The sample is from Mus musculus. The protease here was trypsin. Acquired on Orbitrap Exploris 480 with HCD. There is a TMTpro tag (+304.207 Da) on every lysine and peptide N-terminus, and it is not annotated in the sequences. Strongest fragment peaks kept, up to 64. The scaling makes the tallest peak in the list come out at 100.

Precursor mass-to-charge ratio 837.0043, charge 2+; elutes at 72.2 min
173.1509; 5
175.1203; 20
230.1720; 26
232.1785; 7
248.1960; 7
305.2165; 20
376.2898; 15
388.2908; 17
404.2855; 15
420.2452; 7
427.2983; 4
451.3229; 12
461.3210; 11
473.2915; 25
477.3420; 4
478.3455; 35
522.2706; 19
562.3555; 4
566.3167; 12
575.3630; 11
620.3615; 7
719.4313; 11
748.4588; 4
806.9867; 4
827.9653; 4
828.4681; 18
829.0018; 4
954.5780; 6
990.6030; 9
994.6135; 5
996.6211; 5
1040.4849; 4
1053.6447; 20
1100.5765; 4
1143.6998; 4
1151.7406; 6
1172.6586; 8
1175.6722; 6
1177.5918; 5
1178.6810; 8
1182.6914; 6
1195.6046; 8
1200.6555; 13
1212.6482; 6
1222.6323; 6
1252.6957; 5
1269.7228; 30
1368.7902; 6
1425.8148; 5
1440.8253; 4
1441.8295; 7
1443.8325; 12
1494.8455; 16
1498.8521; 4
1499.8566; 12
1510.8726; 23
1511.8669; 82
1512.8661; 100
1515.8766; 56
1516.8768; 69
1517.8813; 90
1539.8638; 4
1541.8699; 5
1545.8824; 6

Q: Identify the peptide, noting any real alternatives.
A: VSEVKPSYR
Estimated probability: 0.99
Other contenders: none found

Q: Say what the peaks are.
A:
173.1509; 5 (?)
175.1203; 20 (y1)
230.1720; 26 (?)
232.1785; 7 (?)
248.1960; 7 (?)
305.2165; 20 (tag ion)
376.2898; 15 (a1)
388.2908; 17 (?)
404.2855; 15 (b1)
420.2452; 7 (?)
427.2983; 4 (?)
451.3229; 12 (?)
461.3210; 11 (?)
473.2915; 25 (?)
477.3420; 4 (?)
478.3455; 35 (?)
522.2706; 19 (y4)
562.3555; 4 (?)
566.3167; 12 (?)
575.3630; 11 (?)
620.3615; 7 (b3)
719.4313; 11 (b4)
748.4588; 4 (?)
806.9867; 4 (?)
827.9653; 4 (?)
828.4681; 18 (?)
829.0018; 4 (?)
954.5780; 6 (y5)
990.6030; 9 (?)
994.6135; 5 (?)
996.6211; 5 (?)
1040.4849; 4 (?)
1053.6447; 20 (y6)
1100.5765; 4 (?)
1143.6998; 4 (?)
1151.7406; 6 (b5)
1172.6586; 8 (?)
1175.6722; 6 (?)
1177.5918; 5 (?)
1178.6810; 8 (?)
1182.6914; 6 (y7)
1195.6046; 8 (?)
1200.6555; 13 (?)
1212.6482; 6 (?)
1222.6323; 6 (?)
1252.6957; 5 (y8-NH3)
1269.7228; 30 (y8)
1368.7902; 6 (?)
1425.8148; 5 (?)
1440.8253; 4 (?)
1441.8295; 7 (?)
1443.8325; 12 (?)
1494.8455; 16 (?)
1498.8521; 4 (?)
1499.8566; 12 (?)
1510.8726; 23 (?)
1511.8669; 82 (?)
1512.8661; 100 (?)
1515.8766; 56 (?)
1516.8768; 69 (?)
1517.8813; 90 (?)
1539.8638; 4 (?)
1541.8699; 5 (?)
1545.8824; 6 (?)

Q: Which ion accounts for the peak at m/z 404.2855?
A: The peak at m/z 404.2855 comes from b1, that is, the first residue (V), charge 1+.

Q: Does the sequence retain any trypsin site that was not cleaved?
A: Missed sites: 0.